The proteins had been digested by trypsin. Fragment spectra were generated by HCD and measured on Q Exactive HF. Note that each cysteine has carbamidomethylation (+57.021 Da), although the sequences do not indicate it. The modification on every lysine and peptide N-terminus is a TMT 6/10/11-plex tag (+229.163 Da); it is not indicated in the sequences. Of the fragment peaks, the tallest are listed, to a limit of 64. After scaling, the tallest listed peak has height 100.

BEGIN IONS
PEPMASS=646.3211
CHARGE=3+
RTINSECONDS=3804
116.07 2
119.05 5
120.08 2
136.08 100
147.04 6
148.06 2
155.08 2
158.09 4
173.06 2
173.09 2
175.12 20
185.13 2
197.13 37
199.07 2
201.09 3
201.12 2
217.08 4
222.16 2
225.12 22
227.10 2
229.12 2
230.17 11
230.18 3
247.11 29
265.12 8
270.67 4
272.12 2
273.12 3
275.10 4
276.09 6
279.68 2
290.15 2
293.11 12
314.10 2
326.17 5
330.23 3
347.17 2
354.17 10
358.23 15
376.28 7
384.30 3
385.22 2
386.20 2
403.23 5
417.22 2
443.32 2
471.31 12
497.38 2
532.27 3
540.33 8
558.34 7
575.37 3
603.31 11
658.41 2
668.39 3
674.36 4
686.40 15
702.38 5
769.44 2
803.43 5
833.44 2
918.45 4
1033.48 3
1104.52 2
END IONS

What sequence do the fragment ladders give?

A precursor at m/z 646.3211 with charge 3+ means a neutral mass of 1935.941 Da.

y ions: C-terminus first, starting mass water plus a proton (19.018):
y1 175.12: +156.10 = R
y2 290.15: +115.03 = D
y3 403.23: +113.08 = L/I
y4 532.27: +129.04 = E
y5 603.31: +71.04 = A
y6 702.38: +99.07 = V
y7 803.43: +101.05 = T
y8 918.45: +115.02 = D
y9 1033.48: +115.03 = D
y10 1104.52: +71.04 = A
Remaining mass between the last y ion and MH+: 832.43 = an unread stretch

b series, reading in from the N-terminus, initial value a proton (1.007):
b1 358.23: +357.22 = Q with the terminal +229.16
b2 471.31: +113.08 = L/I
b3 558.34: +87.03 = S
b4 686.40: +128.06 = Q
b5 833.44: +147.04 = M(+15.99)

Calculated mass 1935.941 Da; matched peptide QISQM(+15.99)ADDTVAELDR. The ladders do not distinguish L from I.

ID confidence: 0.99
Peak identities:
- y1, 175.12
- y2, 290.15
- y3, 403.23
- y4, 532.27
- y5, 603.31
- y6, 702.38
- y7, 803.43
- y8, 918.45
- y9, 1033.48
- y10, 1104.52
- b1, 358.23
- b2, 471.31
- b3, 558.34
- b4, 686.40
- b5, 833.44
- y1-17, 158.09
- y2-17, 273.12
- y3-18, 385.22
- y3-17, 386.20
- b3-18, 540.33
- b4-18, 668.39
- b5-64, 769.44
- a1, 330.23
- a2, 443.32
- a4, 658.41
- cleaved tag, 230.17